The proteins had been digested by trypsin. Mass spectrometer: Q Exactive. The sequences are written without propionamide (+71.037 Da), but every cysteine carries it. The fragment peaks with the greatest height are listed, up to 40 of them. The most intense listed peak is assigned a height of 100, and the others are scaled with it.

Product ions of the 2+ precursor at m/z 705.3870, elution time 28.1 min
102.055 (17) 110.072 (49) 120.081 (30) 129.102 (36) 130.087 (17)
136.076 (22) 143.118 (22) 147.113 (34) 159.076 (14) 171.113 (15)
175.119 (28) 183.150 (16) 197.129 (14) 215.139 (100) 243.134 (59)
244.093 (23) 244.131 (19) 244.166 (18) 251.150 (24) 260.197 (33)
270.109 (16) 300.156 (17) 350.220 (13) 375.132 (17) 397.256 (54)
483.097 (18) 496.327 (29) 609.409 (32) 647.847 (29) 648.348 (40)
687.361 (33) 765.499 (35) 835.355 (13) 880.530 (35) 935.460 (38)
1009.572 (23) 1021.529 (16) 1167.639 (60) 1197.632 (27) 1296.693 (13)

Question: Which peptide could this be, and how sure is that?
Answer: IEGTEDGVIVHLK - confident

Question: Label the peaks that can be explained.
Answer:
* 102.055 = E immonium
* 110.072 = H immonium
* 129.102 = y1-H2O
* 130.087 = y1-NH3
* 147.113 = y1
* 159.076 = int(GT)
* 215.139 = a2
* 243.134 = b2
* 251.150 = int(HL)
* 260.197 = y2
* 300.156 = b3
* 350.220 = int(IVH)
* 397.256 = y3
* 496.327 = y4
* 609.409 = y5
* 765.499 = y7
* 880.530 = y8
* 1009.572 = y9
* 1167.639 = y11
* 1296.693 = y12

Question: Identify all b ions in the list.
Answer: b2 and b3.